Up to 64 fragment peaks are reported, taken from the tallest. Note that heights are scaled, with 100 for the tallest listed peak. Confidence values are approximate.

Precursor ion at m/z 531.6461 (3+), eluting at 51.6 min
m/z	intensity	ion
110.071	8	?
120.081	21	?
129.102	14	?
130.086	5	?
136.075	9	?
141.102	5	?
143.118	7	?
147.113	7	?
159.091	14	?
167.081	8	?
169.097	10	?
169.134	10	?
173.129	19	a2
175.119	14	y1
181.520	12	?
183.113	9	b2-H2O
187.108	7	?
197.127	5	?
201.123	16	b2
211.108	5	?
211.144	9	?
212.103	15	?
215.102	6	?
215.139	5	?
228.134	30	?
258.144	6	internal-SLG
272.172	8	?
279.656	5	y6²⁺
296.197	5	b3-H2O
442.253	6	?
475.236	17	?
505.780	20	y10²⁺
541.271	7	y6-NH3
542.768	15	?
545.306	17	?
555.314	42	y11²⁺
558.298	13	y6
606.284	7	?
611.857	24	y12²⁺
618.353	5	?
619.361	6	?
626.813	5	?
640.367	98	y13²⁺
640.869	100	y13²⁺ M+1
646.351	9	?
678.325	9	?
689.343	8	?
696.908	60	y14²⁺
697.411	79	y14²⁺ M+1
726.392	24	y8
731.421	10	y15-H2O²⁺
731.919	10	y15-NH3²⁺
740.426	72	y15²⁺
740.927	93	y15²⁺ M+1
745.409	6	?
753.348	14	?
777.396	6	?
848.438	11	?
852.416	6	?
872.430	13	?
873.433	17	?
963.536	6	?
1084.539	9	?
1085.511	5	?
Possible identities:
1) LSLGLVQRPAPGATGR (0.99)
Mods: none
Molecular formula: C69H121N23O20
Theoretical neutral mass: 1591.9158 Da
Precursor mass error: +0.4 ppm
Cleavages seen: 9 of 15
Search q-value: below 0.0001
Stretches of unproven order: Q7-R8, P9-A10, P11-G15

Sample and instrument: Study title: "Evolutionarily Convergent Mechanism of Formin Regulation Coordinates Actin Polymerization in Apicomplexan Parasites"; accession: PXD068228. The sample was prepared from Toxoplasma gondii ME49. Sample conditions: strain: ME49; extract: in-gel tryptic digest. Proteolysis: trypsin. Acquisition was done on Orbitrap Eclipse.